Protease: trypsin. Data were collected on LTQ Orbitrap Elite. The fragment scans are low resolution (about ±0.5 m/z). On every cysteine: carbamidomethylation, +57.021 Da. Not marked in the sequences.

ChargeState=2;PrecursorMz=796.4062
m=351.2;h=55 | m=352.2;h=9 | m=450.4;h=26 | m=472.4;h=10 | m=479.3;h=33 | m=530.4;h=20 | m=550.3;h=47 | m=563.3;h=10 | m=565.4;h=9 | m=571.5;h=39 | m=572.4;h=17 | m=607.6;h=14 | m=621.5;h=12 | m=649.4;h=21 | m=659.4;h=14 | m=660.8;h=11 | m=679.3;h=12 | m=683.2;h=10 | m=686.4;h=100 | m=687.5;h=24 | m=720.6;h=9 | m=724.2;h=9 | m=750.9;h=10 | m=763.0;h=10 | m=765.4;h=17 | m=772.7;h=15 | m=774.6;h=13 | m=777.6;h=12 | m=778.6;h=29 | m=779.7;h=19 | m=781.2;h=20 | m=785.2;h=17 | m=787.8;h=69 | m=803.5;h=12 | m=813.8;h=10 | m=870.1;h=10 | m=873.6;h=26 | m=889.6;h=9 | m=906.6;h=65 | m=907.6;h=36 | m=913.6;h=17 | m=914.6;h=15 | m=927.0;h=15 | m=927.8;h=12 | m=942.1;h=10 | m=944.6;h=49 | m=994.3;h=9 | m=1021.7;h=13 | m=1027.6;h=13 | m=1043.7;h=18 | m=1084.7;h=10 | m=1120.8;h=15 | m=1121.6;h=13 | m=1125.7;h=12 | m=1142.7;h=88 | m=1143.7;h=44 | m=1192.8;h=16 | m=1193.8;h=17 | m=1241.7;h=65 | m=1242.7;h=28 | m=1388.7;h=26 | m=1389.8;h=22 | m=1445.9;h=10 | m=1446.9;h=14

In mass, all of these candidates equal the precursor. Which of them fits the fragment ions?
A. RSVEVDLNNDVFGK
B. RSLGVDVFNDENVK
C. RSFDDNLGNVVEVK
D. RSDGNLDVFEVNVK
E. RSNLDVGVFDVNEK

Which one? A, RSVEVDLNNDVFGK.

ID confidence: secure
Interpreted peaks:
m/z 351.2: y3
m/z 352.2: y3 isotope
m/z 450.4: y4
m/z 472.4: b4
m/z 565.4: y5
m/z 571.5: b5
m/z 572.4: b5 isotope
m/z 686.4: b6
m/z 687.5: b6 isotope
m/z 787.8: p-H2O++
m/z 889.6: y8-NH3
m/z 906.6: y8
m/z 907.6: y8 isotope
m/z 913.6: b8
m/z 1021.7: y9
m/z 1027.6: b9
m/z 1125.7: b10-NH3
m/z 1142.7: b10
m/z 1143.7: b10 isotope
m/z 1241.7: b11
m/z 1242.7: b11 isotope
m/z 1388.7: b12
m/z 1389.8: b12 isotope
m/z 1445.9: b13